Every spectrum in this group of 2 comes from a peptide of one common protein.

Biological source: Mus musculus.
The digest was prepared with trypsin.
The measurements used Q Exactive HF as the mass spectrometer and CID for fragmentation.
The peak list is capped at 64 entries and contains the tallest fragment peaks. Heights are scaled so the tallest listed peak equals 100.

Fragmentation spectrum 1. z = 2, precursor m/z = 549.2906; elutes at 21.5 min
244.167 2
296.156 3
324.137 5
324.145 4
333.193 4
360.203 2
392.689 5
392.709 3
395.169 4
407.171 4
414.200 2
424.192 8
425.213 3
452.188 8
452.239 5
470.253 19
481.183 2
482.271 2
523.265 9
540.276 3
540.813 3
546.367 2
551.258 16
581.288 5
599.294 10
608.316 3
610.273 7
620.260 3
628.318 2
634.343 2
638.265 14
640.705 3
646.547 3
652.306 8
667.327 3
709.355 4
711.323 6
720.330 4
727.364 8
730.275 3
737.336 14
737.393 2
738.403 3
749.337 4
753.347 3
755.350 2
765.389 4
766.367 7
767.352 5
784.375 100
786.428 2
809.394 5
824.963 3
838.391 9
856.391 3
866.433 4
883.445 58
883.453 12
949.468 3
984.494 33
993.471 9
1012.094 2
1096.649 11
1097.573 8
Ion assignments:
y2	333.193
y3	470.253
y4	599.294
y6	784.375
y6 2+	392.689
y7	883.445
y8	984.494
b7	765.389
y3-H2O	452.239
y4-H2O	581.288
y6-H2O	766.367
y6-NH3	767.352
a7	737.393
p	1097.573
HW internal	324.145
QEH internal	395.169
VGQE internal	414.200
GQEH internal	452.188
Match: LTVGQEHWK [0.99]

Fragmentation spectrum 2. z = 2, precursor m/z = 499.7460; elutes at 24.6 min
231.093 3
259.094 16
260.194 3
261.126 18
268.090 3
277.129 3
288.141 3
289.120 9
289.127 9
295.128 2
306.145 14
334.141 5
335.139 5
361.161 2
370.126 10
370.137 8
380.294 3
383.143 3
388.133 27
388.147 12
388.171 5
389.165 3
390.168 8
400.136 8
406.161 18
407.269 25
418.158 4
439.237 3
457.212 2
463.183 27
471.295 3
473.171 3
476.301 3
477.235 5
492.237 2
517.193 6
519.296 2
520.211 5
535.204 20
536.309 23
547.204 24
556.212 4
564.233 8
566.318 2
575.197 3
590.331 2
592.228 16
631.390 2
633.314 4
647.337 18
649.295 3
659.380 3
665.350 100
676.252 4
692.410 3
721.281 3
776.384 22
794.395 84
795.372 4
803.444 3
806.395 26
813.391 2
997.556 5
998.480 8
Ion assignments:
y2	260.194
y3	407.269
y4	536.309
y5	665.350
y6	794.395
b2	334.141
b3	463.183
b4	592.228
y5-H2O	647.337
y6-H2O	776.384
b5-H2O	721.281
a2	306.145
a4	564.233
p	998.480
EE internal	259.094
EEE-H2O internal	370.126
EEE internal	388.133
EEF internal	406.161
EEEF internal	535.204
Match: [Carbamidomethyl]-FEEEFIK [0.85]

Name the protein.
Sorting nexin-9 (Snx9, Q91VH2).

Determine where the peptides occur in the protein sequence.
FEEEFIK (319-325), LTVGQEHWK (417-425).

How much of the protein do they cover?
Sequence coverage is 3% (16 of 595 residues).